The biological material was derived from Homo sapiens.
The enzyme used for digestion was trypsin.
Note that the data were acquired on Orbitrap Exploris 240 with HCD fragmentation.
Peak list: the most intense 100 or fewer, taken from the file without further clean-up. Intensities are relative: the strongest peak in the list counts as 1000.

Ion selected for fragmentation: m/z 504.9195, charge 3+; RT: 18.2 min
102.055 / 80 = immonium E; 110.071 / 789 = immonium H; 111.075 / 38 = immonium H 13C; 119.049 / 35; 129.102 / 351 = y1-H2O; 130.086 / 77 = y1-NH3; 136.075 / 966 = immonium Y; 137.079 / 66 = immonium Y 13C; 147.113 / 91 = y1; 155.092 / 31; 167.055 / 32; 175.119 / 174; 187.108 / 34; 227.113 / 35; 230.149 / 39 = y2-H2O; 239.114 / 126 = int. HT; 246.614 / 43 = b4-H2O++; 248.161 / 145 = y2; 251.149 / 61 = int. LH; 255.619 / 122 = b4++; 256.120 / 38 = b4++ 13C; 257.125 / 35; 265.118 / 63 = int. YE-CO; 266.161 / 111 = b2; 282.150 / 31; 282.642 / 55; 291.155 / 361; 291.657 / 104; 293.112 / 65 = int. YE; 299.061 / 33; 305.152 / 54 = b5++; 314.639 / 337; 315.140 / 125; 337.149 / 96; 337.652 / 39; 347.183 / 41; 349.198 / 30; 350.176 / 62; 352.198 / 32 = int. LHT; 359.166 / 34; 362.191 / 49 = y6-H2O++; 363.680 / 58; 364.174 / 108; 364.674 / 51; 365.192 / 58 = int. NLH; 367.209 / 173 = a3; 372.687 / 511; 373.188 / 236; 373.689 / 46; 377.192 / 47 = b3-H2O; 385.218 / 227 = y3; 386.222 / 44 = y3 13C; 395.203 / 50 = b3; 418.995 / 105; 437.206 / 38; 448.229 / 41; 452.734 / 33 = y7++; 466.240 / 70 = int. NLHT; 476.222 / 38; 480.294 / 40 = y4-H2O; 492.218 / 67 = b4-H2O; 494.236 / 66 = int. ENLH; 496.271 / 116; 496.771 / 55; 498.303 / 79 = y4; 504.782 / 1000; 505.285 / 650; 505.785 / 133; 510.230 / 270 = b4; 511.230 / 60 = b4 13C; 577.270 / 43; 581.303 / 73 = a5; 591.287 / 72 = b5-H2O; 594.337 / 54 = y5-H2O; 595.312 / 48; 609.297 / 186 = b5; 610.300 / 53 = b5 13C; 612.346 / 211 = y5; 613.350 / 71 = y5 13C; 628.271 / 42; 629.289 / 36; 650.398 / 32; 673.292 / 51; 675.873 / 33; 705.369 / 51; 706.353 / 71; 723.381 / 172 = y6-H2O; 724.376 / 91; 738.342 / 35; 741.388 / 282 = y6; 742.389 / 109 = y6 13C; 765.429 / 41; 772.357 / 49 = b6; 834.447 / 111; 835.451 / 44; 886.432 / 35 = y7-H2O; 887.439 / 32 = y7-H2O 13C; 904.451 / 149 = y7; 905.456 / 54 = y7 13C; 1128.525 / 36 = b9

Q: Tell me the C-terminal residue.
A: Lysine (K)

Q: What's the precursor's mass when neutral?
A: 1511.737 Da, where the mass equals 3 times (m/z − 1.00728).

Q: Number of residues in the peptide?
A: Number of residues: 12.

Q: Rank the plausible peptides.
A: HKEDVYENLHTK
Reliability: 0.99
Alternatives: none found

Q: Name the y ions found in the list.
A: y1, y2, y3, y4, y5, y6 and y7.